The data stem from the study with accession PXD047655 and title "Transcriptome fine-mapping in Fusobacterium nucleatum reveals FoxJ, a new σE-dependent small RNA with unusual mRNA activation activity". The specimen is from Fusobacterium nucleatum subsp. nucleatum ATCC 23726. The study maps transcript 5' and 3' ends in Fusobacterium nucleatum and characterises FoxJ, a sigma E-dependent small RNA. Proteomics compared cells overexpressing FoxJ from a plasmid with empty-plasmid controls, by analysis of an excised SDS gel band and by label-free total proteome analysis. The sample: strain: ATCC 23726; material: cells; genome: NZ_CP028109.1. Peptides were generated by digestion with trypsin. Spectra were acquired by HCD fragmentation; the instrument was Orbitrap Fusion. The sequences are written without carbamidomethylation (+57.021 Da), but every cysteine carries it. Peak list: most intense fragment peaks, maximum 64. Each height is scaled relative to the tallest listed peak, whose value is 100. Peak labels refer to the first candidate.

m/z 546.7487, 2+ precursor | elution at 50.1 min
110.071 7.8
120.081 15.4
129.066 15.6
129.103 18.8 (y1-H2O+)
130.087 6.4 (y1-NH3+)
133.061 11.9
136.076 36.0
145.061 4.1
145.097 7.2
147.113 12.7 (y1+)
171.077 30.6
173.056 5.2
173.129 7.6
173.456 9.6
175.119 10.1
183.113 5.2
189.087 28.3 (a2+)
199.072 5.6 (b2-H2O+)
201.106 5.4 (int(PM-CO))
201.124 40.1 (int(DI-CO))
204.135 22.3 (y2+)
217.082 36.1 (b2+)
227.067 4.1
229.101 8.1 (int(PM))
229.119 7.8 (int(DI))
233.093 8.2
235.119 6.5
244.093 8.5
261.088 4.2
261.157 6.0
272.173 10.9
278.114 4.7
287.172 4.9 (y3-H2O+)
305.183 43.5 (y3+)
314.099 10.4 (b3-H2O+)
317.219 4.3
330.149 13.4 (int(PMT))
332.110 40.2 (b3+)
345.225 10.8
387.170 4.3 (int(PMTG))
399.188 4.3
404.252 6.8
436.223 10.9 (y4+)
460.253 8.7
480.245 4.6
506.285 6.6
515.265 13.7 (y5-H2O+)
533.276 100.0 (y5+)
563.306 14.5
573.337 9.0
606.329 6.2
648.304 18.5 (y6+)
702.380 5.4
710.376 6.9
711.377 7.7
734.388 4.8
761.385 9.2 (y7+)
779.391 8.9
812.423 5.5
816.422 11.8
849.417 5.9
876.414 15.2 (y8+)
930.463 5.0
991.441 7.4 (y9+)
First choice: TDDIDPMTGK, secure, 99%
Modifications: none
Molecular formula: C44H73N11O19S
Bond coverage: 9 of 9
Protein: Outer membrane autotransporter barrel domain protein (HMPREF0397_0489, D5RBA4)
Position in protein: 3063-3072
Precursor neutral mass: 1091.483 Da
Residues the ladder does not order: none
Likely co-fragmented peptide: YNNELDVAR, charge 2, m/z 547.27; its peaks: 175.119 = y1+ | 278.114 = b2+ | 345.225 = y3+ | 460.253 = y4+ | 573.337 = y5+ | 702.380 = y6+ | 816.422 = y7+ | 930.463 = y8+